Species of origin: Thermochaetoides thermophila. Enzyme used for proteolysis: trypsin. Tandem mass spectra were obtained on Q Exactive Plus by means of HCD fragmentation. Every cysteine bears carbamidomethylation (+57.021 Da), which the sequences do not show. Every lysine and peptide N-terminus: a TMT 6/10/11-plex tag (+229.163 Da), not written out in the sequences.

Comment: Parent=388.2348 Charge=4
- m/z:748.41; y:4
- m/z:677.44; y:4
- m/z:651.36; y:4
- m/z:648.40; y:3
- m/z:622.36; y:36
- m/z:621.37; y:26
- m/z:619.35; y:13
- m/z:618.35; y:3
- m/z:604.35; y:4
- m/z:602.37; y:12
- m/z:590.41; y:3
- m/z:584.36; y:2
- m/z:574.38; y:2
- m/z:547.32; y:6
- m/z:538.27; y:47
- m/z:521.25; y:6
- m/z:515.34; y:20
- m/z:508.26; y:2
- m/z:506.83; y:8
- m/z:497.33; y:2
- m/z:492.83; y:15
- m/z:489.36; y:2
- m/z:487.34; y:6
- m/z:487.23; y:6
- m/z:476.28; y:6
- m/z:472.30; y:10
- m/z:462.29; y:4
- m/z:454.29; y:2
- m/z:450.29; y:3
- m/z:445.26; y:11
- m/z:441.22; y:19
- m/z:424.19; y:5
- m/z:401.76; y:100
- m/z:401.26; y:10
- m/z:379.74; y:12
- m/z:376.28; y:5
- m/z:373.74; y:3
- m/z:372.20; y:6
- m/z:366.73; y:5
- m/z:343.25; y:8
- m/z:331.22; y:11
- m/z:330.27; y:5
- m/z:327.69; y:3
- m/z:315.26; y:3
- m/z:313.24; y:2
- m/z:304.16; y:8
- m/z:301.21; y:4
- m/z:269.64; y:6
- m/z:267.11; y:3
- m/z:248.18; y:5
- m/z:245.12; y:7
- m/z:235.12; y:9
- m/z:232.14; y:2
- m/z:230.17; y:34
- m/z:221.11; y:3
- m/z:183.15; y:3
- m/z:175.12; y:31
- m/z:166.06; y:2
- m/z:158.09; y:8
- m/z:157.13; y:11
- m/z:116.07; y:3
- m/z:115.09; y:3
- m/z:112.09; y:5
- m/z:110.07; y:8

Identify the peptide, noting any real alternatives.
TNKPLPHER
How sure: secure, 99%

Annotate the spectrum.
175.12 y1
304.16 y2
441.22 y3
221.11 y3++
538.27 y4
269.64 y4++
651.36 y5
748.41 y6
331.22 b1
445.26 b2
401.76 b3++
450.29 b4++
506.83 b5++
158.09 y1-NH3
424.19 y3-NH3
521.25 y4-NH3
235.12 internal PH
267.11 internal HE
110.07 imm H
112.09 imm R-NH3
230.17 whole tag

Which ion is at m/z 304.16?
m/z 304.16 represents y2, namely the last 2 residues (ER), charge 1+.

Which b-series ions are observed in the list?
b1, b2, b3, b4 and b5.

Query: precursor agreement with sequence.
Computed m/z 388.2358, giving -2.6 ppm error.

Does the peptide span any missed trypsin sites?
None.